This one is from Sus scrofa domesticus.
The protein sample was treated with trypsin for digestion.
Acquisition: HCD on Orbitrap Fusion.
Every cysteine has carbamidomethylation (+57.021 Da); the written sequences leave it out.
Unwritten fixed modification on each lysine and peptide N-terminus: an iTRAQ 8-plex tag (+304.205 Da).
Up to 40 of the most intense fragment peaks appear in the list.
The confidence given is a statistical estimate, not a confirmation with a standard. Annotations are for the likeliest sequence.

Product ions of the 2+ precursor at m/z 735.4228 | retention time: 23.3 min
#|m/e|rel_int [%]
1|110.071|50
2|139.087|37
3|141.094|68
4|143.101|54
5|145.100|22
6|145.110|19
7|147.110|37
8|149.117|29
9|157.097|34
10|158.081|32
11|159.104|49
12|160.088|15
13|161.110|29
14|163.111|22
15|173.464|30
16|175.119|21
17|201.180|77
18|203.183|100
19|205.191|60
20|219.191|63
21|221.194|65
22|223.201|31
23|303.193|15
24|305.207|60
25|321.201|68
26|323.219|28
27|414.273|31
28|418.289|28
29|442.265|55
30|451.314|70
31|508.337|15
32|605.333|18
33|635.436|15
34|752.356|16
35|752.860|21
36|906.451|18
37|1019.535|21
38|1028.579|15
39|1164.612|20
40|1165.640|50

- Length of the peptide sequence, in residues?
  7 residues.

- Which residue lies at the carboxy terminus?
  K = lysine.

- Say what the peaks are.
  {"451.314": "y1", "635.436": "y3", "1028.579": "y6", "442.265": "b1", "605.333": "b2", "906.451": "b5", "1019.535": "b6", "414.273": "a1", "110.071": "H immonium", "305.207": "intact tag"}

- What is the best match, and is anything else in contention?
  HYTEAIK
Assignment confidence: 99%
Runners-up: none

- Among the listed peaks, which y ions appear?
  y1, y3 and y6.